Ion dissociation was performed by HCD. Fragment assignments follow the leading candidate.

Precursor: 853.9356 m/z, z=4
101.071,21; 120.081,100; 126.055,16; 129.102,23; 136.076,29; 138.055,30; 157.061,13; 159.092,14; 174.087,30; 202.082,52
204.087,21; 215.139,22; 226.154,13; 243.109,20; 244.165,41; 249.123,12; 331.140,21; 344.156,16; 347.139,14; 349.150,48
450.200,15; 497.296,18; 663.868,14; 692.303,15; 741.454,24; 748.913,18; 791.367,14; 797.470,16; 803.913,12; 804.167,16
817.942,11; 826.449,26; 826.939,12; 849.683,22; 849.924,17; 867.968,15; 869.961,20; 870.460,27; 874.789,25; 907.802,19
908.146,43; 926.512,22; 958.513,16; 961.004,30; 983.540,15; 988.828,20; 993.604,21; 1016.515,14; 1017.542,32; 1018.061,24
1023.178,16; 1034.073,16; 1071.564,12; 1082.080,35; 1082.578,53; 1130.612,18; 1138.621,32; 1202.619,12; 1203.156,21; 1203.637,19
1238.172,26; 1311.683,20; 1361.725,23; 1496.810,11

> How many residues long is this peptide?
29 residues in total.

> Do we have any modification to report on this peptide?
Yes, as follows: oxidation on M8.

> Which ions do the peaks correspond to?
101.07 (imm. Q); 120.08 (imm. F); 129.10 (y1-18); 136.08 (imm. Y); 159.09 (imm. W); 174.09 (a2); 202.08 (b2); 226.15 (y2-18); 243.11 (int. NQ); 244.17 (y2); 249.12 (int. FT); 331.14 (b3-18); 344.16 (int. TNQ); 347.14 (int. M[+15.9949]AQ); 349.15 (b3); 450.20 (b4); 497.30 (y9^2); 692.30 (b6); 748.91 (y13^2); 791.37 (b7); 797.47 (y7); 849.68 (precursor-17^4); 867.97 (y15^2); 874.79 (y22^3); 907.80 (y23^3); 961.00 (y16^2); 993.60 (y9); 1017.54 (y17^2); 1082.08 (y18^2); 1082.58 (y18^2 iso1); 1138.62 (y19^2); 1238.17 (y21^2); 1311.68 (y22^2); 1496.81 (y13)

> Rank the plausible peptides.
NSFTNQVM[+15.9949]AQIELWTHPDKYPVGVHFLPK, probability 99%